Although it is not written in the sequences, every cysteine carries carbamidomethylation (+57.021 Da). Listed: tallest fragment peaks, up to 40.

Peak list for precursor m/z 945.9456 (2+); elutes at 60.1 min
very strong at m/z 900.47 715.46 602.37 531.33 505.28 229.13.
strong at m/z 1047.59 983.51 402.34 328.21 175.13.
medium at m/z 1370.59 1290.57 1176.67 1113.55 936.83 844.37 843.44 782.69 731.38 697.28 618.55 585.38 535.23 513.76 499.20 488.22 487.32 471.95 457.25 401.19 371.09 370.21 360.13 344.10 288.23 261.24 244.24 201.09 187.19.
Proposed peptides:
1. IDVEGSNEM(+15.99)GQLAENLR, 99%
Mods: oxidation on M9 | Chemical formula: C76H127N23O31S | Error: -1.2 ppm | Bonds covered: 14 of 16 | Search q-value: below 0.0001
Matched peaks:
602.37 → y5
900.47 → y8
715.46 → y6
229.13 → b2
531.33 → y4
328.21 → b3
402.34 → y3
1047.59 → y9
175.13 → y1
843.44 → y7
288.23 → y2
1176.67 → y10
201.09 → a2
936.83 → prec-H2O++
782.69 → y14++
697.28 → b7-H2O
457.25 → b4
1290.57 → y11
585.38 → y5-NH3

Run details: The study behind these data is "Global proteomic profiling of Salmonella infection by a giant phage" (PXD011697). Proteins were subjected to digestion with trypsin. The mass spectrometer used for acquisition was Orbitrap Fusion Lumos. Expect fragment mass errors of up to 0.5 m/z.